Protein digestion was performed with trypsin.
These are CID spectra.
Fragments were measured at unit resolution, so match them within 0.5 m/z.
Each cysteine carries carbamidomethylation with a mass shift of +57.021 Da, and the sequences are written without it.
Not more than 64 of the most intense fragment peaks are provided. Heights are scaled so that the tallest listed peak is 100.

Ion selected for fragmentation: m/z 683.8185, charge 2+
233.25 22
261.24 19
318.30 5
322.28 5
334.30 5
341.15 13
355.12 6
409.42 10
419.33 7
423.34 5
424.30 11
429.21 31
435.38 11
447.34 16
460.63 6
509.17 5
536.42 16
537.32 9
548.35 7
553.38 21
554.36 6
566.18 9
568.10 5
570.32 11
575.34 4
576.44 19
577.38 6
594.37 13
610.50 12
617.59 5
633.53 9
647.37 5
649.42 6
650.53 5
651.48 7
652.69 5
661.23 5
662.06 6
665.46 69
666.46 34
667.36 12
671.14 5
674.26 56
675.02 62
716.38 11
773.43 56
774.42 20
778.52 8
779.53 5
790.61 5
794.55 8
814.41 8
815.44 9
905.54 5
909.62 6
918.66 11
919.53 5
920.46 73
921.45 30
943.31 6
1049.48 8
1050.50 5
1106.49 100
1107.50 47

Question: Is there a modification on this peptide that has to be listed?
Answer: No, none.

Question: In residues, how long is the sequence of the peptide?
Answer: A total of 11 residues.

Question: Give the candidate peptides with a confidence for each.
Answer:
1. FLGEFGYENYK | high

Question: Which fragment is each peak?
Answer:
y9 1106.49
y7 920.46
p-H2O++ 675.02
y6 773.43
y9 iso1 1107.50
b4-H2O 429.21
y7 iso1 921.45
a2 233.25
y4 553.38
y6 iso1 774.42
b5-H2O 576.44
b2 261.24
b4 447.34
b5 594.37
y10++ 610.50
y5 716.38
y3 424.30
b7 814.41
y8 1049.48
b6 651.48
a4 419.33
y4 iso1 554.36
b3 318.30
y8 iso1 1050.50

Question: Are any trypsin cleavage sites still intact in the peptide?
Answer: The peptide contains none.